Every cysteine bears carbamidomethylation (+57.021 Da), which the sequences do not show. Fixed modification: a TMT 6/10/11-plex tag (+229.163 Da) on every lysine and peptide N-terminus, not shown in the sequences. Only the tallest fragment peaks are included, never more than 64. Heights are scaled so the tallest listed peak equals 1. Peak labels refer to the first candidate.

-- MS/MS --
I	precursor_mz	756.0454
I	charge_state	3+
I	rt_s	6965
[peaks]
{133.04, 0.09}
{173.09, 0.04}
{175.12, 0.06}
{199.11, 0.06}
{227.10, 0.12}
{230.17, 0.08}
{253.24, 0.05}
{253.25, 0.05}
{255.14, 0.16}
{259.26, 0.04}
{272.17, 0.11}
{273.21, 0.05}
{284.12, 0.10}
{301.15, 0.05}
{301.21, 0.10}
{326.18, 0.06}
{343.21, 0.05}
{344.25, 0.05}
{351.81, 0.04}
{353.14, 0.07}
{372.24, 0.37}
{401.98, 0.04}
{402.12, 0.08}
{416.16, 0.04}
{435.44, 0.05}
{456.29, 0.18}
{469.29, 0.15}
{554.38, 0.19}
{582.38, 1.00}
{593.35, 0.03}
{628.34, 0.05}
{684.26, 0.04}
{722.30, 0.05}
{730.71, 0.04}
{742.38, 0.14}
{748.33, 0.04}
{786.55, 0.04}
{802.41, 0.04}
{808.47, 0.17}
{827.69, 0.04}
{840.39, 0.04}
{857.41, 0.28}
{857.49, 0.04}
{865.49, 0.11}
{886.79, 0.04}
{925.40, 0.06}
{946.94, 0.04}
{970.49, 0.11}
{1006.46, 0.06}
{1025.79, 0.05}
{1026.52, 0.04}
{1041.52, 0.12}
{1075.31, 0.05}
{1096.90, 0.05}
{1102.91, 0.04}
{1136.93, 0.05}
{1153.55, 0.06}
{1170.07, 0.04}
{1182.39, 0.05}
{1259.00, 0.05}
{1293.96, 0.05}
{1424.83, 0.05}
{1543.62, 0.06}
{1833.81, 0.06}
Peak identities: 175.12 -> y1; 272.17 -> y2; 343.21 -> y3; 456.29 -> y4; 628.34 -> y6; 742.38 -> y7; 857.41 -> y8; 970.49 -> y9; 1041.52 -> y10; 301.21 -> b1; 372.24 -> b2; 469.29 -> b3; 582.38 -> b4; 808.47 -> b6; 865.49 -> b7; 255.14 -> y2-NH3; 326.18 -> y3-NH3; 840.39 -> y8-NH3; 1153.55 -> y11-NH3; 273.21 -> a1; 344.25 -> a2; 554.38 -> a4; 199.11 -> int(PE-CO); 227.10 -> int(PE); 284.12 -> int(PEG); 402.12 -> int(DNGD); 133.04 -> immonium C(cam); 230.17 -> whole tag
Best match: AAPLPEGCAEAIDNGDIAPR
How sure: very strong, 99%
Chemical formula: C93[13C]4H157N26[15N]O33S
Precursor error: -5.2 ppm
Share of listed intensity explained: 71%
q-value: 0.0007
Protein's organism: Mytilus galloprovincialis
Residues the ladder does not order: P5-E6, C8-E10, G15-D16

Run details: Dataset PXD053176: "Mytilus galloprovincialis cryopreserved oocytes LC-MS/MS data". Biological source: Mytilus galloprovincialis. Conditions of this sample: material: oocytes; multiplexed conditions: seawater control, DMSO 1.5 M, ethylene glycol 1.5 M, each cryoprotectant with flash freezing or monitored slow freezing; fraction: 1. Proteolysis was carried out with trypsin. MS/MS acquired on LTQ Orbitrap Elite.